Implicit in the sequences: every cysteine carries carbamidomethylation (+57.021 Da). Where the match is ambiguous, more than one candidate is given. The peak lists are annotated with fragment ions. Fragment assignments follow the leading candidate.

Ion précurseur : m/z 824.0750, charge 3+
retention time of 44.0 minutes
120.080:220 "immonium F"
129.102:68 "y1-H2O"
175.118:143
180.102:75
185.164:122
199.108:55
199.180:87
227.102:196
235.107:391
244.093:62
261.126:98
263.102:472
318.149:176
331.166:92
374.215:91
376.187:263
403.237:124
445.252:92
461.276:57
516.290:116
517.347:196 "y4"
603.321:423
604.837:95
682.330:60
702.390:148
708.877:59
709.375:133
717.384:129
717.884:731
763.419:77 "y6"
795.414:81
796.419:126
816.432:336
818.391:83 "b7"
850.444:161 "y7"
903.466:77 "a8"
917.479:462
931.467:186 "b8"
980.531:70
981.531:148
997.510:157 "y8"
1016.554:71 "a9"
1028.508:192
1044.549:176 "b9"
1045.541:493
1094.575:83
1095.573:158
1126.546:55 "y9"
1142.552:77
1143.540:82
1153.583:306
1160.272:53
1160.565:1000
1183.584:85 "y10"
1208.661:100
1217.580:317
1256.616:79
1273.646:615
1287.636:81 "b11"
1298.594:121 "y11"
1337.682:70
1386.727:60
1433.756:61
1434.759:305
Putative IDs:
1. CSVIRDSLLQDGEFSMDLRTK (90%)
Mods: only the fixed ones | Elemental formula: C103H172N30O36S2 | Calculated mass: 2469.1992 Da | Precursor error: +1.6 ppm | Share of listed intensity explained: 16% | Bond coverage: 10 of 20 | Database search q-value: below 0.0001 | Order not fixed by the main ion series: C1-S7, M16-D17, L18-K21

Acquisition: The sample was obtained from Homo sapiens. HEK293T cells overexpressing Flag-tagged Amuc_2172 or control vector; anti-Flag magnetic bead immunoprecipitation; LC-MS/MS on Orbitrap Fusion Lumos. Recorded for this sample: strain: HEK293T; material: cells; genotype: control vector; treatment: control (empty vector); extract: anti-Flag immunoprecipitation. The proteins underwent trypsin digestion. Instrument: Orbitrap Fusion Lumos; fragmentation: HCD.